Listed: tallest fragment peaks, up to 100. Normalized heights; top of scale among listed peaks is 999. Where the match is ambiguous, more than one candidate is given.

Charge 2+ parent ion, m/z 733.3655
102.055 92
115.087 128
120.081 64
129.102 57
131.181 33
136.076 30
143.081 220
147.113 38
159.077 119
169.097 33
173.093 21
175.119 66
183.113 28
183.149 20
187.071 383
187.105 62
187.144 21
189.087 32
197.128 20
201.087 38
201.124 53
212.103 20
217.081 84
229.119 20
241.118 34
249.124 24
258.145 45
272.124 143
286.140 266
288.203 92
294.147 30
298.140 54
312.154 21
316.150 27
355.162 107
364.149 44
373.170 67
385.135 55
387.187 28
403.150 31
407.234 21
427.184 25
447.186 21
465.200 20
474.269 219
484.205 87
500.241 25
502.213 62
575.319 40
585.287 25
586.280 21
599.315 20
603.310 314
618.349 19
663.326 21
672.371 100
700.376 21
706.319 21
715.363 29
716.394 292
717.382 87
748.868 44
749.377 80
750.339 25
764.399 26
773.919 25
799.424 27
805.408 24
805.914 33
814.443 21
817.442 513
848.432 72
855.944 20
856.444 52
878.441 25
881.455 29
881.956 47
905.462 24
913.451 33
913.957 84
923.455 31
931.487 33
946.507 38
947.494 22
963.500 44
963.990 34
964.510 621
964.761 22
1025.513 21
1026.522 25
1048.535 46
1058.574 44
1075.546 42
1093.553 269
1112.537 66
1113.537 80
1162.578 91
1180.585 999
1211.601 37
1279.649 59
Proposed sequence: DAVSEFTIEGELR
Probability: 99%
Chemical formula: C63H100N16O24 | Mass error: +4.6 ppm | Explained intensity: 65% | Bonds covered: 10 of 12 | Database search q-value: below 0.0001 | Protein's organism: Cellulophaga lytica | Stretches of unproven order: D1-A2, G10-E11
Annotated peaks: y10 at 1180.59; y8 at 964.51; y7 at 817.44; b2 at 187.07; y5 at 603.31; y6 at 716.39; y9 at 1093.55; b3 at 286.14; y4 at 474.27; a2 at 159.08; b4-H2O at 355.16; immonium E at 102.06; y2 at 288.20; y10-H2O at 1162.58; b5-H2O at 484.21; int SE at 217.08; b4 at 373.17; y1 at 175.12; immonium F at 120.08; b5 at 502.21; y11 at 1279.65; int VSE-H2O at 298.14; a3 at 258.15; int SEF at 364.15; y9-H2O at 1075.55; y8-H2O at 946.51; int SE-CO at 189.09; int AVSE at 387.19; int VSE at 316.15; y7-H2O at 799.42; int FT at 249.12; y5-NH3 at 586.28; int SEFT at 465.20
Probably mixed in: AAEVDTLGDLVSFNKNDLM[Oxidation]K (3+), giving b2 at 143.08; y1 at 147.11; b3 at 272.12; y2 at 294.15; y3 at 407.23; y6 at 764.40; y7 at 878.44; y8 at 1025.51; y9 at 1112.54; y10 at 1211.60

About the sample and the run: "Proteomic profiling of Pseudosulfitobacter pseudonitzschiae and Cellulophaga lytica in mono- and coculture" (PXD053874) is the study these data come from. Species listed for the study: Cellulophaga lytica and Pseudosulfitobacter pseudonitzschiae. Recorded for this sample: material: cells from agar colonies; medium: RMAR agar (1.2% agar). Digested with trypsin. Acquisition: HCD on Orbitrap Exploris 480.